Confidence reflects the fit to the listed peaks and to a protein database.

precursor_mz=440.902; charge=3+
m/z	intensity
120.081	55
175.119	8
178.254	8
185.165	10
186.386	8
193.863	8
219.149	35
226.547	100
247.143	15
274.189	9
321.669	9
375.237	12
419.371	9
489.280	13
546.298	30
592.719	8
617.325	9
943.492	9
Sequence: FVIETNAGNTVR
Match confidence: very strong, 99%
Bonds covered: 7 of 11
Protein match: ABC-type dipeptide transport system, periplasmic component (Ferpe_1837, H9UEE5)
Order taken from the database: F1-V2, I3-E4, T5-N6, G8-N9
Peak identities:
m/z 175.119: y1
m/z 274.189: y2
m/z 375.237: y3
m/z 546.298: y5
m/z 617.325: y6
m/z 247.143: b2
m/z 489.280: b4
m/z 219.149: a2
m/z 120.081: immonium F

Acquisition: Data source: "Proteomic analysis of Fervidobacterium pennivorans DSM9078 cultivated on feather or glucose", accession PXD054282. Derived from Fervidobacterium pennivorans DSM 9078. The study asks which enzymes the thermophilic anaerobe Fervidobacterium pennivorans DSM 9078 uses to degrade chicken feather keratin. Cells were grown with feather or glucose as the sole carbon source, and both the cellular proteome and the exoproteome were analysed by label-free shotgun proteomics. The peptides come from proteins digested with trypsin. Recorded on Orbitrap Exploris 480.